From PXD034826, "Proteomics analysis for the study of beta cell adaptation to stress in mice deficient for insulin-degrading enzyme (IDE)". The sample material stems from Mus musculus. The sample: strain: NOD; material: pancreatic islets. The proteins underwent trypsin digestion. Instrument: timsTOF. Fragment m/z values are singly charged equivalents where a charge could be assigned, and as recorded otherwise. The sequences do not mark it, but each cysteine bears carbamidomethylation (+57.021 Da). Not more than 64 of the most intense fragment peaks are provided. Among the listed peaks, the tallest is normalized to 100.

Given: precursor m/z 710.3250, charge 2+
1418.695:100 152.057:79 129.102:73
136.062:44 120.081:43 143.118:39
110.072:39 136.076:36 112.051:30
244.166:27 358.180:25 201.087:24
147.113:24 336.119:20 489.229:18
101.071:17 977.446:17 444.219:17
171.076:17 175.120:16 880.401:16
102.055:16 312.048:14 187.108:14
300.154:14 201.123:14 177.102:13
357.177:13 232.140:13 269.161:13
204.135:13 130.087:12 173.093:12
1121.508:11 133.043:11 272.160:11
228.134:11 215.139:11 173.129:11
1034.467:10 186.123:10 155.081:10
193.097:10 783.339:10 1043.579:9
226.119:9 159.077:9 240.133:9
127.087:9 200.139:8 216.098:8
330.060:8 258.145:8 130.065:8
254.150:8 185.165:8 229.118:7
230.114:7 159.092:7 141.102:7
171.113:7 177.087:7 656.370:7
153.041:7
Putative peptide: CCTQDVVLPDGR [0.90]
PTMs: only the fixed ones | Chemical formula: C56H94N18O21S2 | Error: +5.1 ppm | Share of listed intensity explained: 7% | Bonds covered: 4 of 11 | Protein match: Cytochrome P450, family 4, subfamily f, polypeptide 17 (Cyp4f17, G3UW78) | Protein positions: 401-412 | Protein's organism: Mus musculus | Precursor neutral mass: 1418.635 Da | Residues whose order the peaks leave open: C1-V6, V7-L8, P9-D10
Identified fragments:
175.120 y(1) +R
232.140 y(2) +G
444.219 y(4) +PD
656.370 y(6) +VL
133.043 a(1)
101.071 imm(Q)